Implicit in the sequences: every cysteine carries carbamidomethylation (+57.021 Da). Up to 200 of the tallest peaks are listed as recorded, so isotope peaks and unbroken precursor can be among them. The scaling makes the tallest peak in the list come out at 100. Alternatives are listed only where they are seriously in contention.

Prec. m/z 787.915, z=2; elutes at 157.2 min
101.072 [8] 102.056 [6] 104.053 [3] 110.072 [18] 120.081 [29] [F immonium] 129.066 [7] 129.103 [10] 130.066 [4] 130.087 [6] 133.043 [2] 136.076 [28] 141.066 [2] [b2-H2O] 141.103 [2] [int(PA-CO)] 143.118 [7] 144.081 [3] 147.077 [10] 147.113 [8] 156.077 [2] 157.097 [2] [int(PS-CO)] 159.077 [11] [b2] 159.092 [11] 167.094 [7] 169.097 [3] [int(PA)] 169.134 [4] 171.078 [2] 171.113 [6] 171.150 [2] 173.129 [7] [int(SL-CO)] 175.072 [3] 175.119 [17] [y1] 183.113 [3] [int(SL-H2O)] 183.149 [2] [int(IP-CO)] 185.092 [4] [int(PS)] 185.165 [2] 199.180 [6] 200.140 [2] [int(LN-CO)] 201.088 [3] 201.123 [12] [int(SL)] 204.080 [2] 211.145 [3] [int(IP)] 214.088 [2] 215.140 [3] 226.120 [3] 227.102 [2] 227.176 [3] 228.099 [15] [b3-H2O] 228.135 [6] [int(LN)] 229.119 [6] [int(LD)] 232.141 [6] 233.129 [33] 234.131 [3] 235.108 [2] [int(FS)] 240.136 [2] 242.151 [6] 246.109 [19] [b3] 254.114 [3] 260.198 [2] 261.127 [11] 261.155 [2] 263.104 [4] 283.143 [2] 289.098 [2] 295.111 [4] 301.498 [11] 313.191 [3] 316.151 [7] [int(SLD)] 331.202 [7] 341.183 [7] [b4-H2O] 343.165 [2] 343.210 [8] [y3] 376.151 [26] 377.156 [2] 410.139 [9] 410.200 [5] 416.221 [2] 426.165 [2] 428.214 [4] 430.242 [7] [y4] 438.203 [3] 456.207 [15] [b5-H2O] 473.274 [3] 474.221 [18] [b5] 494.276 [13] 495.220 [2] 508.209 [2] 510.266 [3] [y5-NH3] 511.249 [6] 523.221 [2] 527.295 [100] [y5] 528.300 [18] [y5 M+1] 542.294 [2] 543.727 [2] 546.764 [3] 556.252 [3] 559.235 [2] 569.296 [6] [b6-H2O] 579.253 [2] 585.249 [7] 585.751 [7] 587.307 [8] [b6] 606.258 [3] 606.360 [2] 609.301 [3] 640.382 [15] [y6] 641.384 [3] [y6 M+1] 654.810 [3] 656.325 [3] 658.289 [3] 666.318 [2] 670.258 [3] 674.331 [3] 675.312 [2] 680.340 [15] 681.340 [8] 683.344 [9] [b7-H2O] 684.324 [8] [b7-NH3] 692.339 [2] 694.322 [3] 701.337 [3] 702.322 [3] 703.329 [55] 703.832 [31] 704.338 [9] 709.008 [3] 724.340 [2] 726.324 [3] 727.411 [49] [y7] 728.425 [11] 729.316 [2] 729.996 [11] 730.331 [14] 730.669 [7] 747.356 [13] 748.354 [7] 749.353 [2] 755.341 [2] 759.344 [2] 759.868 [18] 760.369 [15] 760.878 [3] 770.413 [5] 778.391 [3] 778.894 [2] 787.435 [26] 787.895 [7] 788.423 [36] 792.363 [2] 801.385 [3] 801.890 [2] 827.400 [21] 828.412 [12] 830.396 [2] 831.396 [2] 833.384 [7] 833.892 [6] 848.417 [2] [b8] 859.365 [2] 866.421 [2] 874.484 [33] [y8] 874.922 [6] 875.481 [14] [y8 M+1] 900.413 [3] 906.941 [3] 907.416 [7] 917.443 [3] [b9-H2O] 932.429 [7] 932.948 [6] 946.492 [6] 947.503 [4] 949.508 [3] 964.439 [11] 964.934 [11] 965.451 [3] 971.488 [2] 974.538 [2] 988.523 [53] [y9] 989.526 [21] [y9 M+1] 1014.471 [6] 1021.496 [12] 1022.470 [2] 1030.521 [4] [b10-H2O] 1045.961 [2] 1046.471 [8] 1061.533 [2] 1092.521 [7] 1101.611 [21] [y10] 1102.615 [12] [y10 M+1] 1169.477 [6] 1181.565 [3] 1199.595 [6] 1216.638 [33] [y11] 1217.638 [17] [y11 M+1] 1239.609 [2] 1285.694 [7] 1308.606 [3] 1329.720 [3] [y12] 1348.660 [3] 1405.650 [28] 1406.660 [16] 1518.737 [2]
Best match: TGSLDLNFSIPSPAR
Assignment confidence: 99%
Elemental formula: C69H111N19O23; Matched intensity: 39%; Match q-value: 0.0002; From protein: RING-type E3 ubiquitin transferase (SH3RF3, A0A8V0YM49); Location: 727-741; Precursor neutral mass: 1573.815 Da; Stretches of unproven order: T1-G2, P13-A14

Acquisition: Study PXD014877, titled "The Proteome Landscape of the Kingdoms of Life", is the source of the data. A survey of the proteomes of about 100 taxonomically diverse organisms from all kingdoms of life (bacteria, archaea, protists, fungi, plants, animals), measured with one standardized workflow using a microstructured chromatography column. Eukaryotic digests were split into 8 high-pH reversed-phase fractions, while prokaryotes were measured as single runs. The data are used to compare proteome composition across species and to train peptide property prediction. Recorded for this sample: organism: Gallus gallus; fraction: high-pH fraction 7. Proteins were digested with trypsin. Measured on Q Exactive (HCD).